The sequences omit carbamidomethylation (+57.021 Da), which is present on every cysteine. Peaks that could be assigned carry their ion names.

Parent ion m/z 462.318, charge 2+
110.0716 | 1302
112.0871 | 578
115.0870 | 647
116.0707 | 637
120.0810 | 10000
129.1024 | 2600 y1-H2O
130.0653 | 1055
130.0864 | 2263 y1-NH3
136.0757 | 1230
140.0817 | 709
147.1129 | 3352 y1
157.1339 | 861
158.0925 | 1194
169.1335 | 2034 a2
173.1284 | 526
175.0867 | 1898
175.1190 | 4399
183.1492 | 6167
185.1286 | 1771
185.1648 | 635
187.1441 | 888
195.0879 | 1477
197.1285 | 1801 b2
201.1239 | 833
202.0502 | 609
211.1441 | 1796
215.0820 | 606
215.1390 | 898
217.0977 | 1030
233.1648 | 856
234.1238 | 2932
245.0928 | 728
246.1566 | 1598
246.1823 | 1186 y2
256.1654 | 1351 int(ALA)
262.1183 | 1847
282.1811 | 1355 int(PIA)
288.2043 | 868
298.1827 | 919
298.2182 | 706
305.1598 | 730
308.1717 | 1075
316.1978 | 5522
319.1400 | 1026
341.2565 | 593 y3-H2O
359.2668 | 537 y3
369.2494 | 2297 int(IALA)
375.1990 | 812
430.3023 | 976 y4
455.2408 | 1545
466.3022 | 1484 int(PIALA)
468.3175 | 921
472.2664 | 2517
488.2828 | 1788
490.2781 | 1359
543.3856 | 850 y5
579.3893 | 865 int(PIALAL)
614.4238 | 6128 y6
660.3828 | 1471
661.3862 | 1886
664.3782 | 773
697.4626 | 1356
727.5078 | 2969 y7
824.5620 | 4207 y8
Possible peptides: {"VPIALALVK": "99%"}
Modifications: none | Chemical formula: C45H82N10O10 | Theoretical neutral mass: 922.6215 Da | Matched intensity: 33% | Bonds covered: 8 of 8 | Neutral mass: 922.621 Da | Residues whose order the peaks leave open: none

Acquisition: The study's record names Spodoptera frugiperda and Trichoplusia ni. Recorded for this sample: strain: Sf21; material: cells; extract: tryptic peptides, high pH reversed-phase prefractionated; method: MaxQuant Andromeda peak list, HCD FTMS. Proteins were subjected to digestion with trypsin. Processing: isotope clusters collapsed and converted to charge 1; other peaks left as measured.